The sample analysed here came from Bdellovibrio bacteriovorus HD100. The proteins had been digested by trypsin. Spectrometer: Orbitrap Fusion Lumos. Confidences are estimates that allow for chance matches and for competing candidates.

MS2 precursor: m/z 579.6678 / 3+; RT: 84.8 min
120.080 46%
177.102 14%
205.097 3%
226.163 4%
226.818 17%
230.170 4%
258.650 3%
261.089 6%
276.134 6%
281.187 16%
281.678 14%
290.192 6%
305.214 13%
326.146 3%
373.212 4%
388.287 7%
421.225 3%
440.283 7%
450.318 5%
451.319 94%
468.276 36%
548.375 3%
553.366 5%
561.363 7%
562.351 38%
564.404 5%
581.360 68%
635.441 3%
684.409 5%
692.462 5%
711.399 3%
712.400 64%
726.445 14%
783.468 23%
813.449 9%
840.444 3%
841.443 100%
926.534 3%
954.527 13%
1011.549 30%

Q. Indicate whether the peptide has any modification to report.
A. Yes. To report: a TMTpro tag on the N-terminus and a TMTpro tag on K9.

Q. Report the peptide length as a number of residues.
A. 9 residues in total.

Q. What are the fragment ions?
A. y(1) +K(tmtpro) at 451.319; y(1)++ at 226.163; y(2)++ +Q at 290.192; y(3) +F at 726.445; y(4) +G at 783.468; b(1) +(tmtpro)-Y at 468.276; b(2) +L at 581.360; b(3) +M at 712.400; b(4) +E at 841.443; b(5) +L at 954.527; b(6) +G at 1011.549; y(2)-H2O at 561.363; y(2)-NH3 at 562.351; y(2)-NH3++ at 281.678; a(1) at 440.283; a(2) at 553.366; a(3) at 684.409; a(4) at 813.449; a(5) at 926.534; int(GF-CO) at 177.102; int(GF) at 205.097; int(ME) at 261.089; int(FQ) at 276.134; immonium F at 120.080; whole tag at 305.214

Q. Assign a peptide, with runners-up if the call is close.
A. (tmtpro)-YLMELGFQK(tmtpro), probability 0.99

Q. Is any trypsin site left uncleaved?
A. No site was missed.

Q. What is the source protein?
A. HTH lysR-type domain-containing protein (Bd0421, Q6MQN9), residues 157 to 165.

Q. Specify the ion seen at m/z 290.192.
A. The m/z 290.192 peak is y(2)++, meaning the last 2 residues (QK), charge 2+.

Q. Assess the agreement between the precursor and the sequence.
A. Computed m/z 579.6682, giving -0.7 ppm error.